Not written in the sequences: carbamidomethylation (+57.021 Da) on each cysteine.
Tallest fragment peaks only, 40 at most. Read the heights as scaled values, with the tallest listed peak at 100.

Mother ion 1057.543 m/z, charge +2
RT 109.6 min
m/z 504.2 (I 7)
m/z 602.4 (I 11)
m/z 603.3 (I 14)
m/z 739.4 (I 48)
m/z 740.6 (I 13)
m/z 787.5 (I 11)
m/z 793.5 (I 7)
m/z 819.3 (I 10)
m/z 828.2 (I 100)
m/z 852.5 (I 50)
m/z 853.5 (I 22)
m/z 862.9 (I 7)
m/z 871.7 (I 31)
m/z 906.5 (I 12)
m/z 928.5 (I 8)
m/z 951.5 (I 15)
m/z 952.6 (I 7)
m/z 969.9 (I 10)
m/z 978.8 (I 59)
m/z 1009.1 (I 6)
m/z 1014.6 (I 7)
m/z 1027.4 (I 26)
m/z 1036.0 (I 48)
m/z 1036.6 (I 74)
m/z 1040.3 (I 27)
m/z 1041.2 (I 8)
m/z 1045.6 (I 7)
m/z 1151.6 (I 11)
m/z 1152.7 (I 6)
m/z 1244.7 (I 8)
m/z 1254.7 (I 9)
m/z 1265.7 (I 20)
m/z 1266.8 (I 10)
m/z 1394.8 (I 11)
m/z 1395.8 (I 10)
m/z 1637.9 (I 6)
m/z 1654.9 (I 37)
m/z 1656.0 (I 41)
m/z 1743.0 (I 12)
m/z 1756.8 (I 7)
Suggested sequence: [Carbamyl]-DTLSPYENVTVIHQDVLK
Chance of being right: 0.70
Competing matches: none
Neutral mass: 2113.071 Da
Peak assignments: {"602.4": "y5", "739.4": "y6", "852.5": "y7", "951.5": "y8", "1151.6": "y10", "1265.7": "y11", "1394.8": "y12", "1654.9": "y14", "828.2": "y14(2+)", "871.7": "y15(2+)", "978.8": "y17(2+)", "1637.9": "y14-NH3", "1045.6": "b9-NH3", "1244.7": "b11-H2O", "853.5": "y7+i", "952.6": "y8+i", "1152.7": "y10+i", "1266.8": "y11+i", "1395.8": "y12+i", "1656.0": "y14+i"}

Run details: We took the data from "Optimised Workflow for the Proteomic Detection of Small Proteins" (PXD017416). The sample is from Bacillus subtilis subsp. subtilis str. 168. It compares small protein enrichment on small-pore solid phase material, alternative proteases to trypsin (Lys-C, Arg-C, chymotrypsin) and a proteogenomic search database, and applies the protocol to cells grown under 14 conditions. Recorded for this sample: strain: 168 trp+; material: cells; extract: Lys-C digest; method: LTQ Orbitrap Elite, CID. Enzyme used for proteolysis: trypsin. Fragmented using CID. Fragments were measured at unit resolution, so match them within 0.5 m/z.